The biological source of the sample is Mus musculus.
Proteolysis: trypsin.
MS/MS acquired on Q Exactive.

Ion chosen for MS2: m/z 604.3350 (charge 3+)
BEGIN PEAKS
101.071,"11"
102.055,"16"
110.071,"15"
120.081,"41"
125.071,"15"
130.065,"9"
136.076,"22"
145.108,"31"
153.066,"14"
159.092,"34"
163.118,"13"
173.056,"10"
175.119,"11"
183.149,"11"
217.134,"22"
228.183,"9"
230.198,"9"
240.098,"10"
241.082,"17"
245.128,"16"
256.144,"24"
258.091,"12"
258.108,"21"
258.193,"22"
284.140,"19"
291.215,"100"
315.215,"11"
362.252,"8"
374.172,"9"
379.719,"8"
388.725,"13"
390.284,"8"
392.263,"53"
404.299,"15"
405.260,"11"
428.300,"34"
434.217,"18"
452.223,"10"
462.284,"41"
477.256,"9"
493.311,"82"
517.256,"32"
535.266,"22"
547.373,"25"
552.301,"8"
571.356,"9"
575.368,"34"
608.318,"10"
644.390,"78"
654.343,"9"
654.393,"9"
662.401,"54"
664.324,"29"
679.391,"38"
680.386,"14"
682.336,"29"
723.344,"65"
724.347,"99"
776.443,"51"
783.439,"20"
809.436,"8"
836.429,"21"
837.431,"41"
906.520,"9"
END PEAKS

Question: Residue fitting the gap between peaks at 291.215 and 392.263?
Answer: With a residue mass of 101.048, threonine (T) matches the gap of 101.048.

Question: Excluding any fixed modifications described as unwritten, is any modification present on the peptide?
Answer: Yes, the peptide has an iTRAQ 4-plex tag on the N-terminus and an iTRAQ 4-plex tag on K13.

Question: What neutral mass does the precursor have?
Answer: The expression (m/z − 1.00728) × 3 evaluates to 1809.983 Da.

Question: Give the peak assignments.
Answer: y_1 +K[iTRAQ4plex] at 291.215, y_2 +T at 392.263, y_3 +T at 493.311, y_4 +W at 679.391, y_5 +P at 776.443, y_5²⁺ at 388.725, b_1 +[iTRAQ4plex]-L at 258.193, b_2 +F at 405.260, b_3 +G at 462.284, b_4 +L at 575.368, b_5 +S at 662.401, b_7 +PF at 906.520, y_5-H2O²⁺ at 379.719, b_5-H2O at 644.390, a_1 at 230.198, a_4 at 547.373, internal PF-CO at 217.134, internal PF at 245.128, internal PW-CO at 256.144, internal PW at 284.140, internal PFE at 374.172, Imm-E at 102.055, Imm-F at 120.081, Imm-W at 159.092, tag ion at 145.108

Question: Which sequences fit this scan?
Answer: [iTRAQ4plex]-LFGLSPFEPWTTK[iTRAQ4plex] - 0.99